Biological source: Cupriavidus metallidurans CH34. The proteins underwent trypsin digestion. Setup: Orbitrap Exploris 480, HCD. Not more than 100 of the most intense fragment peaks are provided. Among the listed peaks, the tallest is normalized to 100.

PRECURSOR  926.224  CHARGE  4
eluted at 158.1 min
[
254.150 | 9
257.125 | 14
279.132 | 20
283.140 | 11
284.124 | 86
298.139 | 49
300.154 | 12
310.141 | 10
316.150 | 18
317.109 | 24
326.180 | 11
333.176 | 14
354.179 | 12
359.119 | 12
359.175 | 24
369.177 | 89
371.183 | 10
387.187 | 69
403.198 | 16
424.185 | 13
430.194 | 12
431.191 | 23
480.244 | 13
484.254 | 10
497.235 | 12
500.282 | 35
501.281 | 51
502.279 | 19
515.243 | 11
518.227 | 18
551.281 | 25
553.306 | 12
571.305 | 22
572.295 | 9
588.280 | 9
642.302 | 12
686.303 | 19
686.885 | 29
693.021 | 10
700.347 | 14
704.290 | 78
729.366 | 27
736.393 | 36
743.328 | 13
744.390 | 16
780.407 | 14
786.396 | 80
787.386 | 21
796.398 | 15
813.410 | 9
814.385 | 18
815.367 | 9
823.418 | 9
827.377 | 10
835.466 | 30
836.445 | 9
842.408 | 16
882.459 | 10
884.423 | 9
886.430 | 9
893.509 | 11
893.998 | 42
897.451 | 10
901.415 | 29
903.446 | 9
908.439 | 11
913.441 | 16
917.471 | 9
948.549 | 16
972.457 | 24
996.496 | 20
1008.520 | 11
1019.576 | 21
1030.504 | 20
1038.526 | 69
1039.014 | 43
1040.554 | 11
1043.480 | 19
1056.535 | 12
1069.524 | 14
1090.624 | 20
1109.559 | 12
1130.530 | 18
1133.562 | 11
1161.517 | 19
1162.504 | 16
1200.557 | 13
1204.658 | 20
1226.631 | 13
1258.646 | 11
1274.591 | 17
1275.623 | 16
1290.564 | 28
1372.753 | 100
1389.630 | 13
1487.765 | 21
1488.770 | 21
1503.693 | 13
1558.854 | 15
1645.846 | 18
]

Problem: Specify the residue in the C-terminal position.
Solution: Lysine (K)

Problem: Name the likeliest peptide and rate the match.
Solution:
1. DVTAIAGPASEGMLVTLPADFSADPANAALVK[Carbamidomethyl]AFADK (fairly confident, 90%)

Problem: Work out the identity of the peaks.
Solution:
333.18	y3
480.24	y4
551.28	y5
736.39	y6
835.47	y7
948.55	y8
1019.58	y9
1090.62	y10
1204.66	y11
1372.75	y13
686.89	y13^2
1487.77	y14
744.39	y14^2
1645.85	y16
823.42	y16^2
1038.53	y20^2
897.45	y26^3
316.15	b3
387.19	b4
571.31	b6
1069.52	b12
1200.56	b13
298.14	b3-H2O
369.18	b4-H2O
553.31	b6-H2O
257.13	ANA internal
283.14	PAN internal
284.12	PAD internal
354.18	PANA internal
431.19	EGML internal
1488.77	y14 13C

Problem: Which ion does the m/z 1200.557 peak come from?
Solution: m/z 1200.557 = b13; the first 13 residues (DVTAIAGPASEGM), charge 1+.

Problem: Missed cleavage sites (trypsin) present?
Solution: The peptide contains none.

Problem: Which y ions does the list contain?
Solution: y3, y4, y5, y6, y7, y8, y9, y10, y11, y13, y14, y16, y20 and y26.